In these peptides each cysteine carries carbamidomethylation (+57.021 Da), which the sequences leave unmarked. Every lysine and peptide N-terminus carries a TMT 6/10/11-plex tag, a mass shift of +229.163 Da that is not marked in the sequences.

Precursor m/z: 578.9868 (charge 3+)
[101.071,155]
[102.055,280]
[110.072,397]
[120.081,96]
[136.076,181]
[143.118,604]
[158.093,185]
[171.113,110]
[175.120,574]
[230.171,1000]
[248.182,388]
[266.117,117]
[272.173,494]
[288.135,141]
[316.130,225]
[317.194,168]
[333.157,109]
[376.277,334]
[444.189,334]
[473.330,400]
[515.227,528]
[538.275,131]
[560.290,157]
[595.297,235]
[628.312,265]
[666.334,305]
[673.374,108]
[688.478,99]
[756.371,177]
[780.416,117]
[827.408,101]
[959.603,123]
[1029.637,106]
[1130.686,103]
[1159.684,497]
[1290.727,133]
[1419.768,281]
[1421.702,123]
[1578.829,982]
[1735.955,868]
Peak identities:
175.120: y1
317.194: y3
1029.637: b5
158.093: y1-NH3
688.478: a2
102.055: immonium E
230.171: cleaved tag
Shortlist:
1. EKLEAEMEAAR	highly likely
Mods: only the fixed ones; Molecular formula: C68[13C]8H129N17[15N]2O24S; Intensity explained: 21%; Bonds covered: 3 of 10; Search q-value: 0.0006; Precursor neutral mass: 1733.939 Da

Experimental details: The biological material was derived from Homo sapiens. Conditions of this sample: strain: iPSC line with NKX2-1 GFP and SFTPC tdTomato reporters; material: iPSC-derived alveolar epithelial type 2 cells; genotype: doxycycline-inducible KRAS G12D in AAVS1; extract: whole proteome; tmt mix: doxycycline vs vehicle. The protease here was trypsin. These spectra were measured on Q Exactive HF-X. Fragment peaks have been charge-reduced to 1+ wherever their charge could be determined.